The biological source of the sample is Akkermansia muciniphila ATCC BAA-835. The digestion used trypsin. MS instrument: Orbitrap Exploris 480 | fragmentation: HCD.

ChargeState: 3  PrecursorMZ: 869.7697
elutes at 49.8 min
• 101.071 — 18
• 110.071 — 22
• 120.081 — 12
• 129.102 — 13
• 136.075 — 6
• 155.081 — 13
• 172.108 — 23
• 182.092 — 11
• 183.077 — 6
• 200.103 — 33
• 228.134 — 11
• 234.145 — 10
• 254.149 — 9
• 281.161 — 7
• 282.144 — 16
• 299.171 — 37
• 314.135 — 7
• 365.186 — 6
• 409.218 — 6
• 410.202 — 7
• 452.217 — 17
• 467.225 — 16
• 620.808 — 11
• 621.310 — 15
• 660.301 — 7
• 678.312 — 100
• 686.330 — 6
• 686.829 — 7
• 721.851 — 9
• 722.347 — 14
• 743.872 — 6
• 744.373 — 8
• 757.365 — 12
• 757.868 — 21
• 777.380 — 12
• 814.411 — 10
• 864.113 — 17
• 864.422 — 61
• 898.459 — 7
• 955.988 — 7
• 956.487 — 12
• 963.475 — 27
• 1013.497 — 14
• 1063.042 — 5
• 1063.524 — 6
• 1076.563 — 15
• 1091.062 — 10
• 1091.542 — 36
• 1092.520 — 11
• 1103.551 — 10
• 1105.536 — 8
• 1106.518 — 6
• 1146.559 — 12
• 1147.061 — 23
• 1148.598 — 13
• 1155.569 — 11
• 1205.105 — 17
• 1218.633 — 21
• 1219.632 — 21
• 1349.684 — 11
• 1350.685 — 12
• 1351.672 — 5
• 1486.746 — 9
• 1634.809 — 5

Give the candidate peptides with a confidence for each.
QAVQGVDYIFHMAALVSVPESMSK
Probability correct: 99%

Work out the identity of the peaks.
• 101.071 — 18 a1
• 110.071 — 22 imm(H)
• 120.081 — 12 imm(F)
• 129.102 — 13 y1-H2O
• 136.075 — 6 imm(Y)
• 155.081 — 13 unknown
• 172.108 — 23 a2
• 182.092 — 11 b2-H2O
• 183.077 — 6 b2-NH3
• 200.103 — 33 b2
• 228.134 — 11 int(VQ)
• 234.145 — 10 y2
• 254.149 — 9 unknown
• 281.161 — 7 b3-H2O
• 282.144 — 16 b3-NH3
• 299.171 — 37 b3
• 314.135 — 7 int(PES)
• 365.186 — 6 y3
• 409.218 — 6 b4-H2O
• 410.202 — 7 b4-NH3
• 452.217 — 17 y4
• 467.225 — 16 b5-NH3
• 620.808 — 11 b11-H2O^2+
• 621.310 — 15 b11-H2O^2+ iso1
• 660.301 — 7 y6-H2O
• 678.312 — 100 y6
• 686.330 — 6 b12-H2O^2+
• 686.829 — 7 b12-H2O^2+ iso1
• 721.851 — 9 b13-H2O^2+
• 722.347 — 14 b13-NH3^2+
• 743.872 — 6 y14^2+
• 744.373 — 8 y14^2+ iso1
• 757.365 — 12 b14-H2O^2+
• 757.868 — 21 b14-H2O^2+ iso1
• 777.380 — 12 y7
• 814.411 — 10 unknown
• 864.113 — 17 unknown
• 864.422 — 61 unknown
• 898.459 — 7 unknown
• 955.988 — 7 unknown
• 956.487 — 12 b9-H2O
• 963.475 — 27 y9
• 1013.497 — 14 unknown
• 1063.042 — 5 unknown
• 1063.524 — 6 unknown
• 1076.563 — 15 y10
• 1091.062 — 10 unknown
• 1091.542 — 36 unknown
• 1092.520 — 11 unknown
• 1103.551 — 10 b10-H2O
• 1105.536 — 8 unknown
• 1106.518 — 6 unknown
• 1146.559 — 12 y21-NH3^2+
• 1147.061 — 23 y21-NH3^2+ iso1
• 1148.598 — 13 unknown
• 1155.569 — 11 unknown
• 1205.105 — 17 unknown
• 1218.633 — 21 y12
• 1219.632 — 21 y12 iso1
• 1349.684 — 11 y13
• 1350.685 — 12 y13 iso1
• 1351.672 — 5 unknown
• 1486.746 — 9 y14
• 1634.809 — 5 unknown

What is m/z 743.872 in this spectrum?
The ion at m/z 743.872 is y14^2+, corresponding to the last 14 residues (HMAALVSVPESMSK), charge 2+.

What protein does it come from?
NAD-dependent epimerase/dehydratase (Amuc_0029, B2UL87), residues 61 to 84.

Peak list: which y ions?
y2, y3, y4, y6, y7, y9, y10, y12, y13 and y14.